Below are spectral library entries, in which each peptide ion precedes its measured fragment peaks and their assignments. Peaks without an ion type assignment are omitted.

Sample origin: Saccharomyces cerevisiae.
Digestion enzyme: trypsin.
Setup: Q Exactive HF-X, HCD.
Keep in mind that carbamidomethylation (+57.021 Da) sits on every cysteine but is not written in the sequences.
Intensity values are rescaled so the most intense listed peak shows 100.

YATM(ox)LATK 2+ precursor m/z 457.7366
74.0608 11 T immonium
84.0815 14 K-NH3 immonium
86.0973 13 L/I immonium
129.1023 18 y1-H2O
130.0864 16 y1-NH3
136.0759 100 Y immonium
147.1129 20 y1
207.1131 38 a2
235.1074 9 b2
248.1601 13 y2
249.0903 4 int TM(ox)
319.1982 6 y3
362.1756 3 int TM(ox)L
367.2010 4 y7-H2O^2
432.2832 7 y4
448.7302 9 p-H2O^2
465.1791 3 b4-H2O
515.3192 3 y5-CH4SO
616.3660 10 y6-CH4SO
667.3044 4 b6
680.3667 18 y6
687.4059 7 y7-CH4SO
751.4055 11 y7
Probability: 99%

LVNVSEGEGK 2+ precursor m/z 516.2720
72.0815 29 V immonium
84.0813 10 K-NH3 immonium
86.0970 89 L/I immonium
129.1025 25 y1-H2O
130.0869 10 y1-NH3
147.1134 18 y1
185.1649 100 a2
186.1239 20 y2-H2O
204.1358 11 y2
213.1598 29 b2
214.1186 26 int VN
327.2016 20 b3
390.1987 20 y4
519.2446 13 y5
606.2717 35 y6
705.3416 12 y7
819.3868 60 y8
918.4443 14 y9
Probability: 99%

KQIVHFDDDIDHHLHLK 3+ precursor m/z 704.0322
147.1130 72 y1
214.1544 44 int QI-CO
237.1338 38 int VH
239.1505 34 b2-H2O
240.1334 42 b2-NH3
242.1504 31 int QI
251.1502 48 int HL
260.1961 54 y2
285.1349 25 int HF
341.2163 25 int QIV
353.2213 20 b3-NH3
370.2462 30 b3
392.7328 100 y6^2
397.2543 49 y3
469.3099 31 b4
510.3389 35 y4
564.2994 34 y9^2
606.3731 43 b5
621.8140 36 y10^2
647.3997 47 y5
698.0283 100 p-H2O^3
732.3497 41 b12^2
743.8585 29 y12-H2O^2
752.8589 58 y12^2
784.4582 41 y6
812.4016 31 y13-H2O^2
821.3885 96 y13^2
862.4228 33 y14-NH3^2
870.9196 27 y14^2
871.4220 45 y14^2 13C
925.9460 43 b15^2
927.4619 72 y15^2
982.4984 44 b16^2
982.9848 60 y16-NH3^2
1098.4999 34 b9
1326.6173 32 b11
Probability: 99%

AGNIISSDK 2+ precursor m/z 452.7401
84.0813 19 K-NH3 immonium
86.0969 52 L/I immonium
87.0558 49 N immonium
101.0717 15 a2
129.0655 31 b2
129.1020 24 y1-H2O
130.0863 62 y1-NH3
147.1123 25 y1
243.1084 60 b3
262.1396 11 y2
328.1957 16 a4
349.1707 18 y3
356.1928 11 b4
436.2051 67 y4
549.2872 100 y5
662.3696 17 y6
776.4136 13 y7
Probability: 99%

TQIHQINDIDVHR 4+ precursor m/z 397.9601
110.0716 72 H immonium
156.5928 13 y2^2
175.1188 37 y1
206.1260 31 y3^2
230.1125 21 b2
312.1772 47 y2
320.1799 9 y5^2
379.2072 22 int QIH
411.2446 48 y3
416.2104 12 y10^3
480.2479 31 b4
526.2716 100 y4
615.2935 21 y10-NH3^2
Probability: 99%